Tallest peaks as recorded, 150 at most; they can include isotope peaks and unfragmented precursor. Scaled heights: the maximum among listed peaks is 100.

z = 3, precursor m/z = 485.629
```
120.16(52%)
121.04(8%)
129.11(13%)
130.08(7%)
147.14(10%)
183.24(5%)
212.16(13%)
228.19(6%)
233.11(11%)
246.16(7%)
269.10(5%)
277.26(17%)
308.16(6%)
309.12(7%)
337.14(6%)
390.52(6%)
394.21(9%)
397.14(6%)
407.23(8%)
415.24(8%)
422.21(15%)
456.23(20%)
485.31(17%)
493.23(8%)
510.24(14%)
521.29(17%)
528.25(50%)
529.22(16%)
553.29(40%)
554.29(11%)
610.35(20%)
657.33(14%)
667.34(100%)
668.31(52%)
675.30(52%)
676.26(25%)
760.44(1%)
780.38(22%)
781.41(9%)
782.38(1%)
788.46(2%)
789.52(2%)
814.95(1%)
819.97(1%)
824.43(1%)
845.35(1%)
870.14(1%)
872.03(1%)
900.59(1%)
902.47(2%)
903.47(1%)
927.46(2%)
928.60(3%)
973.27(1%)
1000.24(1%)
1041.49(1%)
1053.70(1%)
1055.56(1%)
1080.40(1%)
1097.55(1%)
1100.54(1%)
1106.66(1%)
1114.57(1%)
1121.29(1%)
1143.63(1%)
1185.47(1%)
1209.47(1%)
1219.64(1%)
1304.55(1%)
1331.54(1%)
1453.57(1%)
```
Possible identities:
#1 KQGTIFLGGPPLVK, 99%
Mods: none
Formula: C69H115N17O17
Calculated monoisotopic mass: 1453.8657 Da
Matched intensity: 80%
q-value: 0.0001
Observed mass: 1453.865 Da
Order not fixed by the main ion series: K1-T4, P11-L12
Fragment assignments:
667.34,y7+
675.30,b6+
668.31,y7+ M+1
120.16,imm(F)
528.25,b5+
553.29,y5+
676.26,b6+ M+1
780.38,y8+
456.23,y4+
610.35,y6+
521.29,y10++
277.26,y5++
529.22,b5+ M+1
510.24,b5-H2O+
657.33,b6-H2O+
129.11,b2++ or y1-H2O+
554.29,y5+ M+1
147.14,y1+
781.41,y8+ M+1
415.24,b4+
246.16,y2+
397.14,b4-H2O+
390.52,y8++
228.19,y2-H2O+
927.46,y9+
902.47,b9+
903.47,b9+ M+1

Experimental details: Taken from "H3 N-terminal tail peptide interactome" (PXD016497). This sample is of Xenopus laevis origin. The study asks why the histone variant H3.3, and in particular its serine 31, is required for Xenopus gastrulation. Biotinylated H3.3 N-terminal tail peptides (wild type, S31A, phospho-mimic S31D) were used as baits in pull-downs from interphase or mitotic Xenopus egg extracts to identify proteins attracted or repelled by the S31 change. Recorded for this sample: material: egg extract; extract: biotinylated H3.3 N-terminal tail peptide pull-down, streptavidin beads. Enzyme: trypsin. The instrument was Orbitrap Fusion, and the fragmentation method was HCD. MS2 resolution: low (0.5 m/z tolerance).